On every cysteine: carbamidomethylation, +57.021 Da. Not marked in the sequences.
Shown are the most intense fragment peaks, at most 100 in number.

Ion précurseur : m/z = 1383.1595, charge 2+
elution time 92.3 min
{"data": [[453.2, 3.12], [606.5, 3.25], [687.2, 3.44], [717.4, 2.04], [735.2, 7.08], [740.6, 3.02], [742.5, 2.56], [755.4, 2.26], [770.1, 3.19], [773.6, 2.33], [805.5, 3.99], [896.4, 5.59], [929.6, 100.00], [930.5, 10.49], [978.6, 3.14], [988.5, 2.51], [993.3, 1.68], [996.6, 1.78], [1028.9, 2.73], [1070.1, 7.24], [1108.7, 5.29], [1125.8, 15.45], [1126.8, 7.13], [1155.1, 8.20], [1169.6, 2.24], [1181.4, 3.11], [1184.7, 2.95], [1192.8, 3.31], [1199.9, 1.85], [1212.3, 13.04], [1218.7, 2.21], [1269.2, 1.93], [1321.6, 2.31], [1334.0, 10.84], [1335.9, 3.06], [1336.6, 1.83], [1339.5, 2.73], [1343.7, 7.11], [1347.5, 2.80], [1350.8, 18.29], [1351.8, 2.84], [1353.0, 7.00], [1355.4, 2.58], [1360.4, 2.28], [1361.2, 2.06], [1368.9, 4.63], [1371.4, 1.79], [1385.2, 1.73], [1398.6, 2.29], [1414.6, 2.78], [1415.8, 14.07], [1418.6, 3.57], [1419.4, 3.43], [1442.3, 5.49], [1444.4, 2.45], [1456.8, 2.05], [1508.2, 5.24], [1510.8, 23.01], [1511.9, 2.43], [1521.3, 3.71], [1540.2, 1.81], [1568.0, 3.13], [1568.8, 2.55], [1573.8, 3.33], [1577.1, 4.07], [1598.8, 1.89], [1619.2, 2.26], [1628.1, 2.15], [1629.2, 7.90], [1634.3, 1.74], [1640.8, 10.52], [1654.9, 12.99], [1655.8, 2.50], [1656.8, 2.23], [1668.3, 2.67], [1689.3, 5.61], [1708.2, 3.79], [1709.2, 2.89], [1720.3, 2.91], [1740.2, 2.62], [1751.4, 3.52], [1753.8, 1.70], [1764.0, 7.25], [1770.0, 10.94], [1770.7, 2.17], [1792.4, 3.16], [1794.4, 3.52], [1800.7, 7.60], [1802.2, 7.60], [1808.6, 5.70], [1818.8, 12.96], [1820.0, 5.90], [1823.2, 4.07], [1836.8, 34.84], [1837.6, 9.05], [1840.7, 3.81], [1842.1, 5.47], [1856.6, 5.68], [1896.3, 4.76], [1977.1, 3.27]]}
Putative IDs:
1. EVDLPEIEADSGCPQPVPPENGFIR (firm, 99%)
Modified residues: only the fixed ones; Chemical formula: C120H185N31O42S; Calculated mass: 2764.3014 Da; Precursor mass error: +1.1 ppm; Share of listed intensity explained: 50%; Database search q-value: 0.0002; From protein: Complement component C6 (C6, P13671); Observed mass: 2764.304 Da; Order taken from the database: E1-L4, P5-A9, S11-G12, P14-Q15, P16-V17, P18-E20, N21-R25
Ions assigned: y8 at 929.6, b17 at 1836.8, y13 at 1510.8, y12 at 1350.8, y10 at 1125.8, b13 at 1415.8, y15 at 1654.9, b17-H2O at 1818.8, y16 at 1770.0, b15 at 1640.8, y8+i at 930.5, y21(2+) at 1155.1, y10+i at 1126.8, y10-NH3 at 1108.7, y5 at 606.5, b9-H2O at 978.6, y12+i at 1351.8, y15+i at 1655.8, y13+i at 1511.9, y6-H2O at 717.4, b9 at 996.6

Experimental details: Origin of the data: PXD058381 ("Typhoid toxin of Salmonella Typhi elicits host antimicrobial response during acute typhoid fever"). The analysed material came from Homo sapiens. The sample: material: blood plasma, immunodepleted of 14 abundant proteins. The peptides result from digestion with trypsin. Mass spectrometer LTQ Orbitrap Elite, fragmentation CID. The fragment scans are low resolution (about ±0.5 m/z).